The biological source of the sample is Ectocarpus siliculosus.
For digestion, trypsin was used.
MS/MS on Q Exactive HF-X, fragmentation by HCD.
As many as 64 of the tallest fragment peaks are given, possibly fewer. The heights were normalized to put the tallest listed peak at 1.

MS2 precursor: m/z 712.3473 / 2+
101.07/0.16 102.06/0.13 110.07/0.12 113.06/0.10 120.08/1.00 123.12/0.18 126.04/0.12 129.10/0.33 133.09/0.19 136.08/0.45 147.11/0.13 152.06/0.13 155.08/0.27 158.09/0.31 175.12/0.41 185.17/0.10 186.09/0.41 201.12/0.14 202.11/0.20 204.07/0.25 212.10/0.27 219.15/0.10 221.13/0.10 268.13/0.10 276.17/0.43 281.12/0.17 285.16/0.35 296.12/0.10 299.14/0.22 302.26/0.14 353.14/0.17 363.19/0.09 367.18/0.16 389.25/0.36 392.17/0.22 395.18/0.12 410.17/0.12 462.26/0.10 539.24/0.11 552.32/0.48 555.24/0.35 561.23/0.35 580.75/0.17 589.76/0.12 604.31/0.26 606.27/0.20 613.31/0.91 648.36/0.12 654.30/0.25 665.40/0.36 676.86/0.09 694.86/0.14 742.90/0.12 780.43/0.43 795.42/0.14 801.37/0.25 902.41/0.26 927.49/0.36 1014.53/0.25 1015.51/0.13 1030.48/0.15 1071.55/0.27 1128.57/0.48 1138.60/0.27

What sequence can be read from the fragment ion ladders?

At charge 2+, a precursor m/z of 712.3473 gives a neutral mass of 1422.680 Da.

In the y series, reading runs from the C-terminus and begins at water plus a proton (19.018):
y1 175.12: +156.10 = R
y2 276.17: +101.05 = T
y3 389.25: +113.08 = L/I
y4 552.32: +163.07 = Y
y5 665.40: +113.08 = L/I
y6 780.43: +115.03 = D
y7 927.49: +147.06 = F
y8 1014.53: +87.04 = S
y9 1071.55: +57.02 = G
y10 1128.57: +57.02 = G
Subtract the last y ion from the whole peptide (MH+): 295.12 = a stretch that the mass alone does not identify

Start at 1.007 (a proton) and follow the b series from the N-terminus:
b? 296.12: +295.11 = a stretch that the mass alone does not identify
b? 353.14: +57.02 = G
b? 410.17: +57.03 = G

These singly charged ions give only part of the sequence: [295.11 Da]GGSFDLYLTR. L = Leu or Ile.

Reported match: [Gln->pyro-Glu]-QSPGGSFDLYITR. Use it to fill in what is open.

295.11: [Gln->pyro-Glu]-QSP, 295.117 by calculation
Whole peptide: calculated 1422.678 Da, measured 1422.680.

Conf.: 99%
Fragment matches: imm(F) 120.08 | y11^2 613.31 | y10 1128.57 | y4 552.32 | imm(Y) 136.08 | y2 276.17 | y6 780.43 | y1 175.12 | y7 927.49 | y5 665.40 | y3 389.25 | internal PGGSFD 561.23 | y1-NH3 158.09 | y9 1071.55 | internal PGG 212.10 | internal PG 155.08 | y11-H2O^2 604.31 | y8 1014.53 | internal SPGG 299.14 | b4 353.14 | imm(Q) 101.07 | b5 410.17 | a3 268.13 | b3 296.12